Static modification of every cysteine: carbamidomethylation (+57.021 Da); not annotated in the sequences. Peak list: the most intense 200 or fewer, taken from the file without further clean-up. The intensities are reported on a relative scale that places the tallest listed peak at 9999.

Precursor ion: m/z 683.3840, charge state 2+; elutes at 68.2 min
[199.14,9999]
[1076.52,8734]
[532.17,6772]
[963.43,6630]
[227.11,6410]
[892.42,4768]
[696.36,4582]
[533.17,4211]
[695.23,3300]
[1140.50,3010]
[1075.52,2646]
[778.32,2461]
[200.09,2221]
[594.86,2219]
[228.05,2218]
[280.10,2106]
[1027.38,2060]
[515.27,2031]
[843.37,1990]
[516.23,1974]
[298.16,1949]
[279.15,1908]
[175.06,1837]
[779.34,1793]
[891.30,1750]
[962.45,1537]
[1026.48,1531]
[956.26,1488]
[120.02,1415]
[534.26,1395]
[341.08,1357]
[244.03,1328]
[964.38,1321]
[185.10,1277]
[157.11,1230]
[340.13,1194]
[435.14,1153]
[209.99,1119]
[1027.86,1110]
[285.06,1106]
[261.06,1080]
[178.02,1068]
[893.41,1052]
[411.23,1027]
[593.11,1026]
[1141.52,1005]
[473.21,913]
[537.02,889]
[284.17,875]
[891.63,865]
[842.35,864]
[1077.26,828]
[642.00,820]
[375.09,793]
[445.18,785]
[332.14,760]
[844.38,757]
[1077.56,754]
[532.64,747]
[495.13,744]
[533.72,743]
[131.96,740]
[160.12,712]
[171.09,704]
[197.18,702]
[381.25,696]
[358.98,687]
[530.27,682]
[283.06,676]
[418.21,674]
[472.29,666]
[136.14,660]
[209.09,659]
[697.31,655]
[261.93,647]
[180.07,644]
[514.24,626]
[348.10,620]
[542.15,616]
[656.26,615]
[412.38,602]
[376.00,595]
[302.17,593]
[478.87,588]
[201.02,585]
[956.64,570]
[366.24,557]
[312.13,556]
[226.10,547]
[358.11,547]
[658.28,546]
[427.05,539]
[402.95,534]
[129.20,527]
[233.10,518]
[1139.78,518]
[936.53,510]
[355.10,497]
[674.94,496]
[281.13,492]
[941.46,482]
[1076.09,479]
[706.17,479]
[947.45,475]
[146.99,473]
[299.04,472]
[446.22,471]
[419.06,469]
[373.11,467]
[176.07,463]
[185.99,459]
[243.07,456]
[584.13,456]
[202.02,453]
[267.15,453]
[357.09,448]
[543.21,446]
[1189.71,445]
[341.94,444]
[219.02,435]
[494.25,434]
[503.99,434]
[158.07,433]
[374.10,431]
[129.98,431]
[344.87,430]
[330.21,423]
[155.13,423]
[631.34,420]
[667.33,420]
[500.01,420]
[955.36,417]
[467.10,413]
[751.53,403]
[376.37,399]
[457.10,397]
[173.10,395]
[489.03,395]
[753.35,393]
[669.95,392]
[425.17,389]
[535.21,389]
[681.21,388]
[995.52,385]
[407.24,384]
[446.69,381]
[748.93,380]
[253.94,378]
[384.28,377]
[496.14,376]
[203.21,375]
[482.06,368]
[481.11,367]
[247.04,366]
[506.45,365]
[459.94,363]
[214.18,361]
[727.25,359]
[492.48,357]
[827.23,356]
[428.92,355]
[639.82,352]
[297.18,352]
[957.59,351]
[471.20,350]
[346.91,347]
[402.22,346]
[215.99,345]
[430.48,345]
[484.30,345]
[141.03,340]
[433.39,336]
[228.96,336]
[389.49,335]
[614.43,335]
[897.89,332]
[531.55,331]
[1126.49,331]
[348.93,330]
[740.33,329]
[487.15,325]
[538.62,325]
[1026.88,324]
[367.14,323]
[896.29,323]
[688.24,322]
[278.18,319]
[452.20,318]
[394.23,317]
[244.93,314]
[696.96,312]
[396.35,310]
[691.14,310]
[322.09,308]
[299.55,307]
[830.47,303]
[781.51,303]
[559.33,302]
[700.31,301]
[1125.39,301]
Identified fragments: 157.11 = y1-H2O; 175.06 = y1; 199.14 = a2; 209.09 = b2-H2O; 227.11 = b2; 340.13 = b3; 411.23 = b4; 435.14 = y3; 515.27 = y4-NH3; 532.17 = y4; 695.23 = y5; 842.35 = y6; 955.36 = y7; 1026.48 = y8
Possible peptides:
#1 LIIALM[Oxidation]YPPYR, probability 99%
Elemental formula: C66H104N14O15S
Monoisotopic mass: 1364.7526 Da
Error: +0.6 ppm
Explained intensity: 20%
Neutral mass: 1364.753 Da

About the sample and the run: Proteins were cut into peptides with trypsin. Peptides were fragmented with HCD. MS2 resolution: low (0.5 m/z tolerance).